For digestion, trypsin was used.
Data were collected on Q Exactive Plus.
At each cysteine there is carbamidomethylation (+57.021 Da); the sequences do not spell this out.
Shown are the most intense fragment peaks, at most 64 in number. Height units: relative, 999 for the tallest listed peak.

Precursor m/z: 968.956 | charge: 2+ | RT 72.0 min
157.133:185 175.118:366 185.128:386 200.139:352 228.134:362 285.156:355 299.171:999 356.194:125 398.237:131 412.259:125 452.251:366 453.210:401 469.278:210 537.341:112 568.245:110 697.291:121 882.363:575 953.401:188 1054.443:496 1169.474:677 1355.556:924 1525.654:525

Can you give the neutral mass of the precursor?
1935.897 Da; that is (m/z − 1.00728) times 2.

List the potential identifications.
1. AINLGLWDTAGQEDYDR	99%

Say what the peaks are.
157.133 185 a2
175.118 366 y1
185.128 386 b2
200.139 352 int. IN-CO
228.134 362 int. IN
285.156 355 int. NLG
299.171 999 b3
356.194 125 ?
398.237 131 ?
412.259 125 b4
452.251 366 b5-NH3
453.210 401 y3
469.278 210 b5
537.341 112 ?
568.245 110 y4
697.291 121 y5
882.363 575 y7
953.401 188 y8
1054.443 496 y9
1169.474 677 y10
1355.556 924 y11
1525.654 525 y13

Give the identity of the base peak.
The ion b3 gives the peak at m/z 299.171; it corresponds to the first 3 residues (AIN), charge 1+.